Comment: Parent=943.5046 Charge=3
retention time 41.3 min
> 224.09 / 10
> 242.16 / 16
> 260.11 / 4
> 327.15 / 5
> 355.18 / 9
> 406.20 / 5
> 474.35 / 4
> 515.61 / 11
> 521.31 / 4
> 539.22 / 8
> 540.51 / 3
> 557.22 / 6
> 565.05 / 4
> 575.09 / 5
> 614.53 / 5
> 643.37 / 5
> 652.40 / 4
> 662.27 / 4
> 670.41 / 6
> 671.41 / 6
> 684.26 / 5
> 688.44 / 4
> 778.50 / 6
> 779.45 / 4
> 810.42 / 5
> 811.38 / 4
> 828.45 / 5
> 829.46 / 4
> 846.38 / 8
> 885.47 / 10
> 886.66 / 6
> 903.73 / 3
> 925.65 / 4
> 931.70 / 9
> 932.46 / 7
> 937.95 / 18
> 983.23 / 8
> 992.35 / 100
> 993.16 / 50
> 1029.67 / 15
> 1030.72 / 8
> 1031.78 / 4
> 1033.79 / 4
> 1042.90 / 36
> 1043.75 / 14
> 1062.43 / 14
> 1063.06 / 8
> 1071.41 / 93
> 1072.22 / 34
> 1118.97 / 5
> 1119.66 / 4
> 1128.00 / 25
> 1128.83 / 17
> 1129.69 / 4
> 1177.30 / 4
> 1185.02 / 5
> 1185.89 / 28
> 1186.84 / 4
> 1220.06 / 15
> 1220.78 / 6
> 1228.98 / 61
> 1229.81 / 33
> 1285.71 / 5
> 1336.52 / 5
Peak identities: 406.20: y4; 1029.67: y10; 515.61: y10²⁺; 565.05: y11²⁺ +V; 614.53: y12²⁺ +V; 778.50: y15²⁺ +QSL; 992.35: y19²⁺; 1042.90: y20²⁺ +T; 1071.41: y21²⁺ +G; 1128.00: y22²⁺ +L; 1228.98: y24²⁺ +SD; 260.11: b3 +GTT; 688.44: b7; 846.38: b9 +GT; 242.16: b3-H2O; 355.18: b4-H2O; 557.22: b6-H2O; 670.41: b7-H2O; 828.45: b9-H2O; 1062.43: y21-H2O²⁺ or y21-NH3²⁺; 1220.06: y24-H2O²⁺ or y24-NH3²⁺; 937.95: p-H2O³⁺; 1030.72: y10 13C
Best candidate: GTTISDLGTPNTDQSLVVPGRVTISATK, 0.99
Modifications: none; Mass error: -0.3 ppm; Cleavages seen: 11 of 27; Protein's organism: Ruminiclostridium cellulolyticum; Measured neutral mass: 2827.492 Da; Order not fixed by the main ion series: G1-T3, S5-D6, P10-D13, Q14-L16, P19-I24, S25-K28

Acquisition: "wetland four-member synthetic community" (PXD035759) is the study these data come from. Recorded for this sample: organism: Ruminiclostridium cellulolyticum + Desulfovibrio vulgaris + Methanospirillum hungatei + Methanosaeta concilii; strain: H10 + Hildenborough + JF-1 + GP6; material: cells (quad-culture cell pellet); medium: modified VM medium with 10 g/L cellulose. Proteolytic enzyme: trypsin. Spectra were acquired by HCD fragmentation; the instrument was LTQ Orbitrap Elite. MS2 resolution: low (0.5 m/z tolerance).